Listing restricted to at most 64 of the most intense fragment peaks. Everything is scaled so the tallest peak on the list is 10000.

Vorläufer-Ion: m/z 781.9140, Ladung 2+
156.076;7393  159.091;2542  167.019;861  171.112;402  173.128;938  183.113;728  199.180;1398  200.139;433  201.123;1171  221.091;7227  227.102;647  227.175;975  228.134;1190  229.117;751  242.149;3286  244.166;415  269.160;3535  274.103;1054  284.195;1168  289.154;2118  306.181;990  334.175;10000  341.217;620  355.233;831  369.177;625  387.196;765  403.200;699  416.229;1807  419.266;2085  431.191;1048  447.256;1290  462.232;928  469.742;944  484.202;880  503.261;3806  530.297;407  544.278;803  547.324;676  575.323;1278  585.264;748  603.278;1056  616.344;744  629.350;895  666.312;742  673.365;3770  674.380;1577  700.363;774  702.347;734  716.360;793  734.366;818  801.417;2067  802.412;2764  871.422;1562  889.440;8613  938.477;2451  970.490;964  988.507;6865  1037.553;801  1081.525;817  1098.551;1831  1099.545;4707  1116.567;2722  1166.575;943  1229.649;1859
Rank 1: YGLLQVSEGLSFLH (0.99)
Modifications: none | Molecular formula: C73H111N17O21 | Monoisotopic mass: 1561.8140 Da | Matched intensity: 77% | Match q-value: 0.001
Peak labels: y1 156.076, int. GL 171.112, int. LS-CO 173.128, int. LS-H2O 183.113, int. LL-CO 199.180, int. QV-CO 200.139, int. LS 201.123, b2 221.091, int. LL 227.175, int. QV 228.134, int. LQ 242.149, y2 269.160, int. SEG 274.103, int. GLL 284.195, a3 306.181, b3 334.175, int. LQV 341.217, int. LLQ 355.233, y3 416.229, a4 419.266, b4 447.256, y4 503.261, a5 547.324, b5 575.323, y5 616.344, y6 673.365, b6 674.380, y7 802.412, y8-H2O 871.422, y8 889.440, y9-H2O 970.490, y9 988.507, y10-H2O 1098.551, y10-NH3 1099.545, y10 1116.567, y11 1229.649

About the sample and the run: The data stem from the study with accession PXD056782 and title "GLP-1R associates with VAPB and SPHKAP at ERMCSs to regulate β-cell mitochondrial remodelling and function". organism=Rattus norvegicus. Sample details: material: beta cell line (insulinoma cells); extract: anti-FLAG co-immunoprecipitate, on-bead tryptic digest. Enzyme: trypsin. Measured on Q Exactive (HCD).